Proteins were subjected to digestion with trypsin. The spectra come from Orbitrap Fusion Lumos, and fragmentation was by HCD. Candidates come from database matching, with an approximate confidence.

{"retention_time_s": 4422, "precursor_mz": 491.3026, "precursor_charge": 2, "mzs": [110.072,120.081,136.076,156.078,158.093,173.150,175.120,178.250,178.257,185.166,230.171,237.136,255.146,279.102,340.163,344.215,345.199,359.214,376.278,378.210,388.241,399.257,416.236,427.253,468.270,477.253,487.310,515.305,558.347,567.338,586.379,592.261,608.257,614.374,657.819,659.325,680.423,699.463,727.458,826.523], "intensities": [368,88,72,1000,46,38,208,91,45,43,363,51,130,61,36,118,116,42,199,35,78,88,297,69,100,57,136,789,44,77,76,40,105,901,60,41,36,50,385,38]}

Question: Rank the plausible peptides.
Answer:
* (tmt)-DAVVLVH: 98%

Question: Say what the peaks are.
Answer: y1 (156.078) | y2 (255.146) | b1 (345.199) | b2 (416.236) | b3 (515.305) | b4 (614.374) | b5 (727.458) | b6 (826.523) | y2-H2O (237.136) | a2 (388.241) | a3 (487.310) | a4 (586.379) | a5 (699.463) | imm. H (110.072) | whole tag (230.171)

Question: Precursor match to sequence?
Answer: theoretical_mz=491.3002; error=+5.0 ppm.

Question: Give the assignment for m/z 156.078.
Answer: Peak m/z 156.078 -> y1: the last residue (H), charge 1+.